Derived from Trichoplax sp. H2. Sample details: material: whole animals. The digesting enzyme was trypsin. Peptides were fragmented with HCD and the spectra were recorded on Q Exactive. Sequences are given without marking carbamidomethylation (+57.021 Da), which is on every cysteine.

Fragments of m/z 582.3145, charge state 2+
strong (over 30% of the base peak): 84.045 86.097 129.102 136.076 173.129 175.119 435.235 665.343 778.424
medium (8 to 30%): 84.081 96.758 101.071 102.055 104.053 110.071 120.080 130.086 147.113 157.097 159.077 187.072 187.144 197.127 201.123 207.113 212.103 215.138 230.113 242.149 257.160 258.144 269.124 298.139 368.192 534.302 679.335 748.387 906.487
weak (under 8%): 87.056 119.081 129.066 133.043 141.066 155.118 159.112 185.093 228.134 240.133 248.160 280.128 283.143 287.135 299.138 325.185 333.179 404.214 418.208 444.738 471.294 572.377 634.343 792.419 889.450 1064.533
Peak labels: y1 +R = 175.119, y3 +PY = 435.235, y4 +V = 534.302, y5 +M = 665.343, y5(2+) = 333.179, y6 +I = 778.424, y7 +Q = 906.487, b2 +VG = 157.097, b3 +T = 258.144, y3-NH3 = 418.208, y7-NH3 = 889.450, b3-H2O = 240.133, b4-H2O = 368.192, a2 = 129.102, int GT-H2O = 141.066, int GT = 159.077, int VP = 197.127, int TQ-H2O = 212.103, int TQ = 230.113, int QI = 242.149, int GTQ-H2O = 269.124, int GTQ = 287.135, imm. Q-NH3 = 84.045, imm. L/I = 86.097, imm. Q = 101.071, imm. M = 104.053, imm. Y = 136.076
Peptide matches:
1. VGTQIMVPYR (confident)
Theoretical neutral mass: 1162.6169 Da; Protein: NADH dehydrogenase [ubiquinone] 1 alpha subcomplex subunit 9, mitochondrial (TRIADDRAFT_63506, B3RLB8); Protein positions: 72-81; Neutral mass: 1162.614 Da; Order not shown by the fragments: V1-G2, P8-Y9